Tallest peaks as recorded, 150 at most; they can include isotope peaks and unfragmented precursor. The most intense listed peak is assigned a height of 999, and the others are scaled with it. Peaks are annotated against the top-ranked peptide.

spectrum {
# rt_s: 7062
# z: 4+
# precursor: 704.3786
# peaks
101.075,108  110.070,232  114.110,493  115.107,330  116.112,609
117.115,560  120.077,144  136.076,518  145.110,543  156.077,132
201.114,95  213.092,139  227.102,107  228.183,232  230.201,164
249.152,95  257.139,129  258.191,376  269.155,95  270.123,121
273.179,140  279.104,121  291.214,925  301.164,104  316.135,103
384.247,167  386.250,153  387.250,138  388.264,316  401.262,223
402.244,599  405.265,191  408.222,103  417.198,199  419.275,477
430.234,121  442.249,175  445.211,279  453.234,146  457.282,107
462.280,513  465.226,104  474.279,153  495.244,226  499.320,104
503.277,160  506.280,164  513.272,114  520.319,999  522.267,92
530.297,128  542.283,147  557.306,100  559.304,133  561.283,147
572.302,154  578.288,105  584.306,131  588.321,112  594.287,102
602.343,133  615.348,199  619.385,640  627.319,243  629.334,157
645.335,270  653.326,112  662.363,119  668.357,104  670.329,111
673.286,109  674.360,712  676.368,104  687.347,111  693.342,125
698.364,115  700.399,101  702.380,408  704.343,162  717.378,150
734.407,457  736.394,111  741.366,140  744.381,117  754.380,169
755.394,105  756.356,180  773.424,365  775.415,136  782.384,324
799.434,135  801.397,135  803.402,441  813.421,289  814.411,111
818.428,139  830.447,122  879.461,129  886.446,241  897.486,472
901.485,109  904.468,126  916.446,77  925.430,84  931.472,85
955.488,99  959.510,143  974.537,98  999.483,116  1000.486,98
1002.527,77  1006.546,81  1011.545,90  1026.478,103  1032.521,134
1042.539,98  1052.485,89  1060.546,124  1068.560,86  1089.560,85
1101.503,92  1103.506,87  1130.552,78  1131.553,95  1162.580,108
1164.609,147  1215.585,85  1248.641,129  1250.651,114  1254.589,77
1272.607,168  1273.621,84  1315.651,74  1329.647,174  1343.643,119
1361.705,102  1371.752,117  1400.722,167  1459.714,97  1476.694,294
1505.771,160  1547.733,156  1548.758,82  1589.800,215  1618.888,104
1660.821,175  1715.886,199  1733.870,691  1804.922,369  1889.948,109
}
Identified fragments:
ion	m/z
y1 +K(+144.10)	291.21
y2 +Q	419.28
y3 +T	520.32
y4 +V	619.39
y5 +D	734.41
y6 +Y	897.49
y15²⁺	1006.55
b1 +(+144.10)-I	258.19
b2 +F	405.27
b3 +G	462.28
b5 +PD	674.36
b6 +E	803.40
b7 +T	904.47
b8 +Q	1032.52
b11 +SNK(+144.10)	1505.77
b12 +L	1618.89
b13 +D	1733.87
b14 +A	1804.92
b15²⁺ +I	959.51
y2-H2O	401.26
y2-NH3	402.24
y5-NH3	717.38
y6-H2O	879.46
b7-H2O	886.45
b10-H2O	1215.59
b11-H2O²⁺	744.38
b13-H2O	1715.89
b17-H2O²⁺	1089.56
a1	230.20
int(SNK(+144.10))	474.28
immonium Y	136.08
intact tag	145.11
reporter ion	114.11
reporter ion	115.11
reporter ion	116.11
reporter ion	117.12
Best candidate: (+144.10)-IFGPDETQSNK(+144.10)LDAIYDVTQK(+144.10)
Confidence: very strong
Other candidates: none
Formula: C117[13C]9H200N29[15N]3O40
Error: +1.4 ppm
Matched intensity: 45%
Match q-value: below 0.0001
Neutral mass: 2813.485 Da

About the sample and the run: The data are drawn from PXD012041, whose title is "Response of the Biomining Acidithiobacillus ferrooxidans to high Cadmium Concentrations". Derived from Acidithiobacillus ferrooxidans ATCC 53993. Sample details: strain: ATCC 53993; material: cells; itraq mix: control (114), adapted to 100 mM CdSO4 (115), 60 min shock in 75 mM CdSO4 (116). The digest was prepared with trypsin. Instrument used: TripleTOF 5600.